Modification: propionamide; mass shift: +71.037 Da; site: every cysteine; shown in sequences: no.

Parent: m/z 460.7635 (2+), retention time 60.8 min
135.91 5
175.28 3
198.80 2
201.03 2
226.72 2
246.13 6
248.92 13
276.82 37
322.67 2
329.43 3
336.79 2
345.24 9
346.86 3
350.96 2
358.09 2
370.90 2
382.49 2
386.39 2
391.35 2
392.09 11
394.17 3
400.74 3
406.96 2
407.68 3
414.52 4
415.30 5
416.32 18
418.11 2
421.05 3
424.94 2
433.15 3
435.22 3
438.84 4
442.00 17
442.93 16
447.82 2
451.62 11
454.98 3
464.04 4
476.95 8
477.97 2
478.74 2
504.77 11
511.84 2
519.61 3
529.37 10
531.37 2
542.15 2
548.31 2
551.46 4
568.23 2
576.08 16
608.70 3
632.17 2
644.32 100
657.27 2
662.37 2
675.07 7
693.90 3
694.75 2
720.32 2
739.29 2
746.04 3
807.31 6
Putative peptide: LYDLAVAR [99%]
Formula: C42H69N11O12
Calculated mass: 919.5127 Da
Bonds covered: 6 of 7
Source protein: Uncharacterized protein (Defa_28080, A0ABQ0ECH7)
Residues: 74-81
Neutral mass: 919.512 Da
Fragment matches: y2+ +AR = 246.13, y3+ +V = 345.24, y4+ +A = 416.32, y5+ +L = 529.37, y6+ +D = 644.32, y7+ +Y = 807.31, b2+ +LY = 276.82, b3+ +D = 392.09, b5+ +LA = 576.08, a2+ = 248.92, parent-H2O++ = 451.62, immonium Y = 135.91

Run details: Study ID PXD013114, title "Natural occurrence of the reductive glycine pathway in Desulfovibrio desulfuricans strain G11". Organism(s): Desulfovibrio falkowii. Sample conditions: strain: G11 (DSM 7057); material: cells; medium: heterotrophic (acetate/H2/CO2/sulphate); time: late exponential phase. Peptides were generated by digestion with trypsin. Instrument and fragmentation method: LTQ Orbitrap, CID. Fragment masses are of low resolution, good to about 0.5 m/z.